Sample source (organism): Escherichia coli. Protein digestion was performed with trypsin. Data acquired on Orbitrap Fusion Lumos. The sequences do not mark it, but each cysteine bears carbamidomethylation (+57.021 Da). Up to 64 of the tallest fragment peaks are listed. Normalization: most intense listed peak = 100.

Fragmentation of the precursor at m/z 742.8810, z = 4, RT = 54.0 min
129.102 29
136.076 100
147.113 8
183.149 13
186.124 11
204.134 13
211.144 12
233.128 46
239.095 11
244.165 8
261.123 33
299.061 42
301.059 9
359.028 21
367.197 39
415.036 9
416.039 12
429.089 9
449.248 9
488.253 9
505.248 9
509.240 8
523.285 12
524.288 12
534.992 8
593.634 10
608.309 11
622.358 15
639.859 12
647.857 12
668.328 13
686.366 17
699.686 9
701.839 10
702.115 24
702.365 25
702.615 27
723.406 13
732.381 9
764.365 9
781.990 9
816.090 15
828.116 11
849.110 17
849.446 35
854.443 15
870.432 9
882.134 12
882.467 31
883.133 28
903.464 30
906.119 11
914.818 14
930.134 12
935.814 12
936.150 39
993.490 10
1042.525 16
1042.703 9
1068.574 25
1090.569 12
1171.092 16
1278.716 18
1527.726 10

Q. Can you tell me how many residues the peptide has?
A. The peptide has 26 residues.

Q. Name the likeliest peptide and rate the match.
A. YPYVEGLRLDEAM(ox)HPLTLMTVGVYGK, probability 98%

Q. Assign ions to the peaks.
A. 147.113 -> y1, 204.134 -> y2, 367.197 -> y3, 523.285 -> y5, 622.358 -> y6, 723.406 -> y7, 854.443 -> y8, 1068.574 -> y10, 1278.716 -> y12, 639.859 -> y12^2+, 849.110 -> y23^3+, 903.464 -> y24^3+, 935.814 -> y25^3+, 702.115 -> y25^4+, 261.123 -> b2, 668.328 -> b11^2+, 129.102 -> y1-18, 186.124 -> y2-18, 505.248 -> b4-18, 233.128 -> a2, 183.149 -> PL-28 internal, 211.144 -> PL internal, 449.248 -> HPLT internal, 136.076 -> Y immonium, 702.365 -> y25^4+ 13C, 702.615 -> y25^4+ 13C2, 849.446 -> y23^3+ 13C, 936.150 -> y25^3+ 13C